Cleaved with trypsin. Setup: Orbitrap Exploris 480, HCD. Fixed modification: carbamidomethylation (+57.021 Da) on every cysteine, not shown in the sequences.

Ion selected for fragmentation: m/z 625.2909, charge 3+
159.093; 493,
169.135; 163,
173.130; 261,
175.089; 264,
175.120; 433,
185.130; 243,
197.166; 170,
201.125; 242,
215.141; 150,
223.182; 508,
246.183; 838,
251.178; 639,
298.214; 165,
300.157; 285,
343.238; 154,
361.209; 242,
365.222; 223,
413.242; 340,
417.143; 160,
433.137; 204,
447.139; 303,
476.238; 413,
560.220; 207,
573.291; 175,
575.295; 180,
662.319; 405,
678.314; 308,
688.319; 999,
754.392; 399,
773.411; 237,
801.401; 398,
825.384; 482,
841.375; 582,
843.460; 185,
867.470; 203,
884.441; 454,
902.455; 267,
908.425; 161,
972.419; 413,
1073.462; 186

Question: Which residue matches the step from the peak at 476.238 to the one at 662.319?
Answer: Subtraction gives 186.081, which matches the residue mass of tryptophan (W) (186.079).

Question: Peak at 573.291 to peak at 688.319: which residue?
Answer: Gap: 115.028 | Match: aspartate (D) | Residue mass: 115.027

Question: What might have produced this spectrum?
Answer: KITDDDLTM[Oxidation]YWDDVK (confidence 99%)

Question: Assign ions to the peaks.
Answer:
y2: 246.183
y3: 361.209
y4: 476.238
y5: 662.319
y6: 825.384
y7: 972.419
y8: 1073.462
b3: 343.238
b5: 573.291
b6: 688.319
b7: 801.401
b8: 902.455
y7-CH4SO: 908.425
b8-H2O: 884.441
a7: 773.411
int(IT): 215.141
int(WDD): 417.143
int(TDDD): 447.139
immonium W: 159.093